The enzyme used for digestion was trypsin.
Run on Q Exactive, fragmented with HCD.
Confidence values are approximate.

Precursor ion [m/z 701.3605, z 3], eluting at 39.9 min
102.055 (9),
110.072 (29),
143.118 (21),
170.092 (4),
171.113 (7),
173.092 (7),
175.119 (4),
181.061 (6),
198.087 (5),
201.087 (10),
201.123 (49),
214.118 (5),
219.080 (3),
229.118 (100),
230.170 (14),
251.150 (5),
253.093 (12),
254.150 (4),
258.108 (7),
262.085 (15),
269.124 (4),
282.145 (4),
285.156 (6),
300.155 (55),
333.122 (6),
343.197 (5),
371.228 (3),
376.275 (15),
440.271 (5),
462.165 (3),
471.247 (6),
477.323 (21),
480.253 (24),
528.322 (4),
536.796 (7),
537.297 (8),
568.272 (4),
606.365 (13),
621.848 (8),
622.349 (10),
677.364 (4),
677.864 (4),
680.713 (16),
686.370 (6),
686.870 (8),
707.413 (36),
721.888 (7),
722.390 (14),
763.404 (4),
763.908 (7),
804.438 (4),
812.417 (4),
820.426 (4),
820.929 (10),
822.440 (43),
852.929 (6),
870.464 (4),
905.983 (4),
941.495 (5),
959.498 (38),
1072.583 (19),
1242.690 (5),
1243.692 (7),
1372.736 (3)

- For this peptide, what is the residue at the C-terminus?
  K, lysine.

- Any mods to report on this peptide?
  The answer is yes: oxidation on M6 and a TMT 6/10/11-plex tag on K17.

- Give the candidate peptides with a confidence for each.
  VEAVNM[+15.9949]AEGIIHDTETK[+229.1629]
Chance of being right: 99%
Alternative assignments: n/a

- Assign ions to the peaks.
  102.055 = imm E; 110.072 = imm H; 143.118 = int. AV-CO; 171.113 = int. AV; 173.092 = int. EA-CO; 201.087 = int. EA; 201.123 = a2; 214.118 = int. VN; 219.080 = int. M[+15.9949]A; 229.118 = b2; 230.170 = cleaved tag; 251.150 = int. IH; 253.093 = int. HD; 258.108 = int. AEG; 262.085 = int. NM[+15.9949]; 282.145 = b3-H2O; 285.156 = int. AVN; 300.155 = b3; 333.122 = int. NM[+15.9949]A; 376.275 = y1; 462.165 = int. NM[+15.9949]AE; 471.247 = y6-H2O^2; 477.323 = y2; 480.253 = y6^2; 536.796 = y7^2; 537.297 = y7^2 isotope; 606.365 = y3; 621.848 = y9^2; 622.349 = y9^2 isotope; 677.364 = y10-H2O^2; 677.864 = y10-H2O^2 isotope; 686.370 = y10^2; 686.870 = y10^2 isotope; 707.413 = y4; 721.888 = y11^2; 822.440 = y5; 941.495 = y6-H2O; 959.498 = y6; 1072.583 = y7; 1242.690 = y9; 1243.692 = y9 isotope